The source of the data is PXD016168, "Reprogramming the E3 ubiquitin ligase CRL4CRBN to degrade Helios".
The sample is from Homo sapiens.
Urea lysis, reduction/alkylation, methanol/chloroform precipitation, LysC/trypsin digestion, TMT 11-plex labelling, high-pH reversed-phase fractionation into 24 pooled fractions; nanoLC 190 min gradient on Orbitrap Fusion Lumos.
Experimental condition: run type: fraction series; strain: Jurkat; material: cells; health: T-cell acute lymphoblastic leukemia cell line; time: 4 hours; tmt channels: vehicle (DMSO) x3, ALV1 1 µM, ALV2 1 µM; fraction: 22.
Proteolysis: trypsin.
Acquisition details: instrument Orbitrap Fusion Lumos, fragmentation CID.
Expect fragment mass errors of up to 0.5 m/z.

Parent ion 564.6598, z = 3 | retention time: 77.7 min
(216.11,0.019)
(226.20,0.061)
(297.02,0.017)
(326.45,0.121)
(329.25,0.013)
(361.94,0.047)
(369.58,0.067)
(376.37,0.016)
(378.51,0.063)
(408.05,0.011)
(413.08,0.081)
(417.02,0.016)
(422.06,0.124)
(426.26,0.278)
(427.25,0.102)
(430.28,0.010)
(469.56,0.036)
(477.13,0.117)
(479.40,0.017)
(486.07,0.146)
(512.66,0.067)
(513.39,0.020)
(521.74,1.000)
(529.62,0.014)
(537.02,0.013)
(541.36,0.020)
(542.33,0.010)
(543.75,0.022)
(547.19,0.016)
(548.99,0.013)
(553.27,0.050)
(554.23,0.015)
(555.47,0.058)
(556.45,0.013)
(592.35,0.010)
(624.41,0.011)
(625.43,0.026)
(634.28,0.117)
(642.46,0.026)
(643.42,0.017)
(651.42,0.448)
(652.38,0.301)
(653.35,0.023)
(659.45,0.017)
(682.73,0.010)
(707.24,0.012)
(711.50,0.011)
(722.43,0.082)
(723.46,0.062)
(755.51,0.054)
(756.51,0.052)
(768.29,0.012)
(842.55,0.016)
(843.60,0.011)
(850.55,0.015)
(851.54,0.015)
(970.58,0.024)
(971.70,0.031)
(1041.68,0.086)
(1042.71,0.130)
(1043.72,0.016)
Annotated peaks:
y4+: 426.26
y6+: 651.42
y6++: 326.45
y7+: 722.43
y7++: 361.94
y9++: 469.56
b4+: 642.46
b5+: 755.51
b6++: 422.06
b7+: 970.58
b7++: 486.07
b8+: 1041.68
b8++: 521.74
a3+: 513.39
b10++ or y6-NH3+: 634.28
y4+ 13C: 427.25
Best hit: (tmt)-PTLTLSQAPQPGPR 0.99
Modifications: a TMT 6/10/11-plex tag on the N-terminus
Formula: C72[13C]4H127N20[15N]O22
Error: +0.4 ppm
Backbone bonds with an ion: 6 of 13
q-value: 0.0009
Taxon: Homo sapiens
Measured neutral mass: 1690.958 Da
Residues the ladder does not order: P1-T4, P9-Q10, P11-R14